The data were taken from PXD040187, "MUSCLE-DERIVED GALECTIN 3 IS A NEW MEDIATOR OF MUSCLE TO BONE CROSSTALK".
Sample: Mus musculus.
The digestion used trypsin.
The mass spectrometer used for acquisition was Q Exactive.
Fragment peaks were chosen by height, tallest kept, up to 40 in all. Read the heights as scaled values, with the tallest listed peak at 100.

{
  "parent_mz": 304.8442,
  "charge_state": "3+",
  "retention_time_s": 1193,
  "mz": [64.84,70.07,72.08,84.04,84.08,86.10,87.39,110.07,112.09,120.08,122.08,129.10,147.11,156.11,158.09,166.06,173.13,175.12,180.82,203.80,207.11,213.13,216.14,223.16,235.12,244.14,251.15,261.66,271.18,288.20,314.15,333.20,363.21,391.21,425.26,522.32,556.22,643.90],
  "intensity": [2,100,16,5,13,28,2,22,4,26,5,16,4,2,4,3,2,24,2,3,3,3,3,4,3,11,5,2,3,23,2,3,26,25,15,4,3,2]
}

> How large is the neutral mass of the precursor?
Mass (neutral) 911.511 Da, computed as (m/z − 1.00728) × 3.

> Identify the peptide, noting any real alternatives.
RSFPHLR (confidence 0.98)

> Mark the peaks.
175.12 y1 | 288.20 y2 | 425.26 y3 | 213.13 y3^2 | 522.32 y4 | 261.66 y4^2 | 244.14 b2 | 391.21 b3 | 158.09 y1-NH3 | 271.18 y2-NH3 | 216.14 a2 | 363.21 a3 | 223.16 HL-CO internal | 235.12 PH internal | 251.15 HL internal | 70.07 imm(P) | 86.10 imm(L/I) | 110.07 imm(H) | 112.09 imm(R-NH3) | 120.08 imm(F)

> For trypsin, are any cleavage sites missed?
1 missed: after R1.

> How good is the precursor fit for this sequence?
The m/z calculates to 304.8436, so the error is +2.0 ppm.

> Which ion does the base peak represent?
The ion at m/z 70.07 is imm(P), corresponding to the immonium ion of proline.